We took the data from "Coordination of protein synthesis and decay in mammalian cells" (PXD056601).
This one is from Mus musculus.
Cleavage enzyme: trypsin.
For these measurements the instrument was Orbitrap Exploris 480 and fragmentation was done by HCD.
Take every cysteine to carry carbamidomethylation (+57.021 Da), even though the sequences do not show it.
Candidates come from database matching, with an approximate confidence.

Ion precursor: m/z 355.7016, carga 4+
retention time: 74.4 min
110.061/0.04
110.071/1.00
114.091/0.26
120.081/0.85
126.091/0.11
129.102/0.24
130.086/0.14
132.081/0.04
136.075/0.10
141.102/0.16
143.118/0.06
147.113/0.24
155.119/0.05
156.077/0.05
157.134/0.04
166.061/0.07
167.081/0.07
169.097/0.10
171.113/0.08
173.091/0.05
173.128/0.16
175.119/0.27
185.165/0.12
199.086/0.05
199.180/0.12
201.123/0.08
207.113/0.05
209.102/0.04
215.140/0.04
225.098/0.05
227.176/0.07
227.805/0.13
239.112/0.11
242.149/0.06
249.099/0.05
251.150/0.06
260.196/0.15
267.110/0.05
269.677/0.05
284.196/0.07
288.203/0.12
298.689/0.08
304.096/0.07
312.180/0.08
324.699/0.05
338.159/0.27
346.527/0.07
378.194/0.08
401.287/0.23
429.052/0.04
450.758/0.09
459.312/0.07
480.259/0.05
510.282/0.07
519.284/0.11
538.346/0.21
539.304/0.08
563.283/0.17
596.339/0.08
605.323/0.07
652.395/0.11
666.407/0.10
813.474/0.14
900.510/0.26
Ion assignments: 175.119: y1+ +R | 288.203: y2+ +L | 401.287: y3+ +L | 538.346: y4+ +H | 269.677: y4++ | 666.407: y5+ +Q | 813.474: y6+ +F | 900.510: y7+ +S | 450.758: y7++ | 519.284: y8++ +H | 346.527: y8+++ | 605.323: y10++ +AT | 510.282: y8-H2O++ | 141.102: PA-CO internal | 169.097: PA internal | 173.091: AT internal | 199.180: LL-CO internal | 225.098: HS internal | 227.176: LL internal | 239.112: TH internal | 251.150: HL internal | 110.071: immonium H | 120.081: immonium F
Assignment: LPATHSFQHLLR
Confidence in the match: almost certain, 99%
PTMs: none; Calculated mass: 1418.7783 Da; Error: -0.7 ppm; Matched intensity: 53%; Cleavages seen: 9 of 11; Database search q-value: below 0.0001; Source protein: Ras and Rab interactor 1 (Rin1, Q921Q7); Position in protein: 607-618